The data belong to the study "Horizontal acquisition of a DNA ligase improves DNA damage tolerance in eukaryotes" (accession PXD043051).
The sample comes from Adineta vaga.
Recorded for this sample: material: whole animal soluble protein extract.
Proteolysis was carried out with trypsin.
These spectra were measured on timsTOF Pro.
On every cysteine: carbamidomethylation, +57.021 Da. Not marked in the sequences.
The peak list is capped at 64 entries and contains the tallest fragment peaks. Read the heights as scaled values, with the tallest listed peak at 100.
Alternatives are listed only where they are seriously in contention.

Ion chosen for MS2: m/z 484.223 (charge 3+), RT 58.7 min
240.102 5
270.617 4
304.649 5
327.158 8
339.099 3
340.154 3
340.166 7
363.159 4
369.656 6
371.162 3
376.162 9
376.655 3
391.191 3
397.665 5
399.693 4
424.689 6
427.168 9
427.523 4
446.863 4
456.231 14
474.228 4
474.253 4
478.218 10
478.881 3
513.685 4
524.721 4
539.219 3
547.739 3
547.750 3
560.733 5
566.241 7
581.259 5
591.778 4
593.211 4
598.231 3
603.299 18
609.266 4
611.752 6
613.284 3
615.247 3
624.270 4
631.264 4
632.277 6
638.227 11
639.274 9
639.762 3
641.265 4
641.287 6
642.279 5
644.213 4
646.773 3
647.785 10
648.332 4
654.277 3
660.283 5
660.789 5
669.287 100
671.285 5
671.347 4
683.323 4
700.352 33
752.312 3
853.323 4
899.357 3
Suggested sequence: LGWQIDPFGHSR + a calcium ion in place of two protons (+37.947 Da) (site open), 45% or IGWQIDPFGHSR with a calcium ion in place of two protons (+37.947 Da) (unlocalised), 45%
Neutral mass: 1449.647 Da
Ions assigned (first sequence): {"427.168": "y(7) 2+", "427.523": "y(10) 3+", "456.231": "y(4)", "478.218": "prec-H2O 3+", "539.219": "y(9)-NH3 2+", "547.739": "y(9) 2+", "603.299": "y(5)", "660.283": "y(11)-H2O 2+", "660.789": "y(11)-H2O 2+ M+1", "669.287": "y(11) 2+", "683.323": "y(6)-NH3", "700.352": "y(6)", "853.323": "y(7)"}